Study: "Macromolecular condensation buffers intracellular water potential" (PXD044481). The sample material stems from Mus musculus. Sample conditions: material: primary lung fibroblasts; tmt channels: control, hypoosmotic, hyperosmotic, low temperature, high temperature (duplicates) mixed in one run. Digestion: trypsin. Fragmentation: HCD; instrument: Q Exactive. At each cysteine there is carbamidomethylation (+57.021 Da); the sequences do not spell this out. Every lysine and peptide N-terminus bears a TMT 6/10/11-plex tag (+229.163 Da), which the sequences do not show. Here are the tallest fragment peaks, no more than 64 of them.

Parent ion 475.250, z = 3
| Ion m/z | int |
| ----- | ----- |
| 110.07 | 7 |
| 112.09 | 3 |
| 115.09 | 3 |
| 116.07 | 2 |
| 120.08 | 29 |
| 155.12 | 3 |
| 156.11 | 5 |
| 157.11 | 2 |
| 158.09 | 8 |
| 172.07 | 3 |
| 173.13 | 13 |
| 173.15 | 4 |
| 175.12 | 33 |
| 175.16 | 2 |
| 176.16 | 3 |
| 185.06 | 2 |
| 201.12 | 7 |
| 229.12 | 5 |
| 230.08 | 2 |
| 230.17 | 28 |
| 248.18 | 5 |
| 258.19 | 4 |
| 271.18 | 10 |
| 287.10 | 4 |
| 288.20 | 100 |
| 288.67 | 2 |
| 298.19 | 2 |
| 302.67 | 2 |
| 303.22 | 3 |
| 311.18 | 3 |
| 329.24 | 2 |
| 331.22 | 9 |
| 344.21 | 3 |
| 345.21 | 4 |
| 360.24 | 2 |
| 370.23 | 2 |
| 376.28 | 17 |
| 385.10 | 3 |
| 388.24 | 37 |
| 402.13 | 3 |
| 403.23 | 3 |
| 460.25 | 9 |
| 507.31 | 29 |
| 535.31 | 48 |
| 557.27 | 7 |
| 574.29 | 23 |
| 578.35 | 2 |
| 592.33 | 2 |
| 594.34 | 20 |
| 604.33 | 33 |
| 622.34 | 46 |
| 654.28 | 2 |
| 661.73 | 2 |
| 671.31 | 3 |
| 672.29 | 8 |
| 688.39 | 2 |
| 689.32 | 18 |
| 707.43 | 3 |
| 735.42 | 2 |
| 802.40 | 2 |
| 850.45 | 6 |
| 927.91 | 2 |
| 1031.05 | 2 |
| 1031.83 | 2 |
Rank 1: TGFSLDNGDLR
Est. probability: 99%
Modified residues: only the fixed ones | Molecular formula: C58[13C]4H99N16[15N]O21 | Explained intensity: 86% | Cleavages seen: 10 of 10 | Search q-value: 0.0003 | Taxon: Mus musculus | Precursor neutral mass: 1422.728 Da | Order taken from the database: none
Fragment assignments: 112.09 is immonium R-NH3; 120.08 is immonium F; 157.11 is y1-H2O; 158.09 is y1-NH3; 172.07 is internal NG; 173.13 is internal SL-CO; 175.12 is y1; 201.12 is internal SL; 229.12 is internal LD; 230.08 is internal DN; 230.17 is intact tag; 271.18 is y2-NH3; 287.10 is internal DNG; 288.20 is y2; 303.22 is a1; 331.22 is b1; 360.24 is a2; 370.23 is b2-H2O; 388.24 is b2; 402.13 is internal DNGD; 403.23 is y3; 460.25 is y4; 507.31 is a3; 535.31 is b3; 557.27 is y5-NH3; 574.29 is y5; 594.34 is a4; 604.33 is b4-H2O; 622.34 is b4; 671.31 is y6-H2O; 672.29 is y6-NH3; 689.32 is y6; 707.43 is a5; 735.42 is b5; 802.40 is y7; 850.45 is b6